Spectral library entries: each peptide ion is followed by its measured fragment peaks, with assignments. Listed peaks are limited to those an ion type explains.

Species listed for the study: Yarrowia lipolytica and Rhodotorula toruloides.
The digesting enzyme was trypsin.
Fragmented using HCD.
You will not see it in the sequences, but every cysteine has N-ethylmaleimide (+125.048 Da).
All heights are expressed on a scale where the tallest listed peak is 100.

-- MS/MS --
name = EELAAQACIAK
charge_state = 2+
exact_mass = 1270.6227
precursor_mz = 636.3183
129.1018 <14%> "y1-18"
147.1123 <12%> "y1"
157.1336 <7%> "LA-28 internal"
185.1277 <12%> "LA internal"
218.1494 <13%> "y2"
231.0971 <29%> "a2"
241.0817 <17%> "b2-18"
259.0921 <61%> "b2"
354.1660 <58%> "b3-18"
372.1792 <20%> "b3"
425.2031 <24%> "b4-18"
507.2733 <11%> "y9(2+)"
559.2950 <13%> "y4"
627.8005 <13%> "parent-17(2+)"
630.3261 <39%> "y5"
741.3597 <11%> "y6-17"
758.3868 <52%> "y6"
829.4220 <100%> "y7"
900.4617 <76%> "y8"
1013.5408 <41%> "y9"
Probability: 0.99

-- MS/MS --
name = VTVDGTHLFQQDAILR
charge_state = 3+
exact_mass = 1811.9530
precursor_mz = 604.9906
110.0705 <2%> "imm. H"
120.0798 <2%> "imm. F"
173.1273 <26%> "a2"
175.1179 <3%> "y1"
183.1117 <6%> "b2-18"
185.1281 <2%> "AI internal"
187.1069 <5%> "VD-28 internal"
201.1222 <20%> "b2"
215.1015 <8%> "VD internal"
276.1330 <7%> "FQ internal"
282.1805 <4%> "b3-18"
288.2027 <2%> "y2"
401.2852 <2%> "y3"
411.1599 <3%> "DGTH internal"
472.3235 <7%> "y4"
538.2882 <2%> "y14(3+)"
587.3495 <5%> "y5"
598.9885 <3%> "parent-18(3+)"
620.8434 <8%> "y10(2+)"
699.8770 <16%> "y12(2+)"
715.4081 <5%> "y6"
748.3788 <6%> "y13-18(2+)"
748.8794 <8%> "y13-17(2+)"
757.3905 <78%> "y13(2+)"
797.9171 <8%> "y14-18(2+)"
806.9244 <100%> "y14(2+)"
843.4685 <8%> "y7"
848.4455 <5%> "y15-18(2+)"
857.4480 <42%> "y15(2+)"
990.5339 <21%> "y8"
1103.6174 <11%> "y9"
1240.6687 <2%> "y10"
Probability: 0.99